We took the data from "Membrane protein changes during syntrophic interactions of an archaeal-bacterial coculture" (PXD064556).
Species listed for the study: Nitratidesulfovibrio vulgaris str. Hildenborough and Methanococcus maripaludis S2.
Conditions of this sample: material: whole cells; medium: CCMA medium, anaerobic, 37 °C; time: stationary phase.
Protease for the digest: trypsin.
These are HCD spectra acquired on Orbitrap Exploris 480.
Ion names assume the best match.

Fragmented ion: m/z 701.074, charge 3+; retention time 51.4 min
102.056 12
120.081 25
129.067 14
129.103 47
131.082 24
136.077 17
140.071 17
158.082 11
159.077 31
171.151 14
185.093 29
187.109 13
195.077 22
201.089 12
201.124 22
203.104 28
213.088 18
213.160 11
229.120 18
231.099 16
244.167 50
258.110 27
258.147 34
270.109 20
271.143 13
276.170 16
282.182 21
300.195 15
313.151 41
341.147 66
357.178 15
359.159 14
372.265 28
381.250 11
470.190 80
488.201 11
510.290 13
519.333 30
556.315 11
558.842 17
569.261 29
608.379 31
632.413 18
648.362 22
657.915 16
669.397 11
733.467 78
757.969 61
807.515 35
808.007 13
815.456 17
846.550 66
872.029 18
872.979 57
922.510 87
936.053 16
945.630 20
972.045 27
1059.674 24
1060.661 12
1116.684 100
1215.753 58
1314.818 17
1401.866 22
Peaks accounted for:
y2 +PK	244.167
y3 +K	372.265
y4 +F	519.333
y5 +I	632.413
y6 +T	733.467
y7 +I	846.550
y8 +V	945.630
y9 +N	1059.674
y10 +G	1116.684
y10++	558.842
y11 +V	1215.753
y11++	608.379
y12 +V	1314.818
y12++	657.915
y13 +S	1401.866
y14++ +I	757.969
y15++ +V	807.515
y16++ +E	872.029
y18++ +GA	936.053
b2 +ET	231.099
b4 +GA	359.159
b5 +E	488.201
y1-H2O	129.103
b2-H2O	213.088
b3-H2O	270.109
b4-H2O	341.147
b5-H2O	470.190
b6-H2O	569.261
a1	102.056
a2	203.104
GA internal	129.067
TG-CO internal	131.082
TG internal	159.077
SV internal	187.109
AE internal	201.089
IS internal	201.124
VI internal	213.160
EV internal	229.120
GAE internal	258.110
VGN internal	271.143
FK internal	276.170
VIS-H2O internal	282.182
VIS internal	300.195
GAEV internal	357.178
imm F	120.081
Proposed sequence: ETGAEVISVVGNVITIFKPK (prob. 99%)
Modified residues: none
Formula: C96H161N23O29
Monoisotopic mass: 2100.1831 Da
Taxon: Methanococcus maripaludis
Order not shown by the fragments: E1-T2, G3-A4, P19-K20